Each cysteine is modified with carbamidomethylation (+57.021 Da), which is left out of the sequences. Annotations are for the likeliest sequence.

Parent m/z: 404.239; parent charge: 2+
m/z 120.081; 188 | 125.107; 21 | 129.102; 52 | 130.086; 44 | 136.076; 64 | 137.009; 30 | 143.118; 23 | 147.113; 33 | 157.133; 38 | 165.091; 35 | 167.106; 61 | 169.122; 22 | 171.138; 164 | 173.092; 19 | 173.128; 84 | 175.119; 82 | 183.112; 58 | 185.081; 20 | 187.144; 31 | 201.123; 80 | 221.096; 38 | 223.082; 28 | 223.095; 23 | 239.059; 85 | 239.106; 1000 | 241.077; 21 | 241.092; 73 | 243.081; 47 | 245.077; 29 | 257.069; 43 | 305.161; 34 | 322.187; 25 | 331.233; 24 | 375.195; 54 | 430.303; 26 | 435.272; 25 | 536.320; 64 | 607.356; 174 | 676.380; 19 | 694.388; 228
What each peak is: y1 175.12 | y2 322.19 | y3 435.27 | y4 536.32 | y5 607.36 | y6 694.39 | b2 201.12 | y2-NH3 305.16 | y6-H2O 676.38 | b2-H2O 183.11 | a2 173.13 | immonium F 120.08
Plausible peptides:
1. LSATIFR - high
Molecular formula: C37H62N10O10
Share of listed intensity explained: 33%
Bonds covered: 6 of 6
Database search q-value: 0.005
Protein's organism: Homo sapiens
Order taken from the database: none

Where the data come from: The sample is from Homo sapiens. Experimental condition: strain: SMS-CTR; material: rhabdomyosarcoma cell line; genotype: HRAS Q61K mutant; extract: multiplexed kinase inhibitor bead enrichment. Peptides were generated by digestion with trypsin. Note that the data were acquired on Q Exactive HF with HCD fragmentation.